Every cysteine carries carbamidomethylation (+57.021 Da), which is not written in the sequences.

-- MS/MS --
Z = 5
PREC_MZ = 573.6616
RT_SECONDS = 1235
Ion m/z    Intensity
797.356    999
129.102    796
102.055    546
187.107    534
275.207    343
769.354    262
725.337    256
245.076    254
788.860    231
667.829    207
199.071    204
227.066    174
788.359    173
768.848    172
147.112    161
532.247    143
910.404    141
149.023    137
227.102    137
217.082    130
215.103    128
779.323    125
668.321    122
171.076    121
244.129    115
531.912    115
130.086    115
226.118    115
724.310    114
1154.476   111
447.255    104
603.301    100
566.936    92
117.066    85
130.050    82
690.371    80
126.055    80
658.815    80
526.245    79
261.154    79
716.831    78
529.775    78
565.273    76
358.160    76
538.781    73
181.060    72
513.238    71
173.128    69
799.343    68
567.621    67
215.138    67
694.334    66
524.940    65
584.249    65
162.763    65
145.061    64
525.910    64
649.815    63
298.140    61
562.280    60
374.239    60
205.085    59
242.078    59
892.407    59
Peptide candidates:
1. ESEDKPEIEDVGSDEEEEKKDGDKK (99%)
PTMs: none; Backbone bonds with an ion: 12 of 24; Source protein: Heat shock protein HSP 90-alpha (HSP90AA1, P07900); Residues: 251-275; Measured neutral mass: 2863.272 Da; Order taken from the database: E1-S2, E3-V11, E17-K19, G22-D23
Annotated peaks: 797.36 = y14(2+), 129.10 = y1-18, 102.06 = a1, 187.11 = y3-17(2+), 275.21 = y2, 769.35 = y13(2+) isotope, 725.34 = y12(2+), 245.08 = internal ED, 788.86 = y14-17(2+), 667.83 = y11(2+), 199.07 = b2-18, 227.07 = internal ED-18, 788.36 = y14-18(2+), 768.85 = y13(2+), 147.11 = y1, 532.25 = y14(3+) isotope, 910.40 = b8-18, 227.10 = internal PE, 217.08 = b2, 215.10 = internal DV, 244.13 = internal DK, 531.91 = y14(3+), 130.09 = y1-17, 1154.48 = b10-18, 447.26 = y4, 603.30 = y10(2+), 117.07 = internal GS-28, 690.37 = y6, 658.82 = y11-18(2+), 716.83 = y12-17(2+), 529.78 = y9-18(2+), 358.16 = internal IED, 538.78 = y9(2+), 145.06 = internal GS, 562.28 = y5

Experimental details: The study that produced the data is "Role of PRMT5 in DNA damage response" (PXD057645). The sample analysed here came from Homo sapiens. Sample conditions: treatment: untreated. Enzyme: trypsin. Mass spectrometer Orbitrap Exploris 240, fragmentation HCD.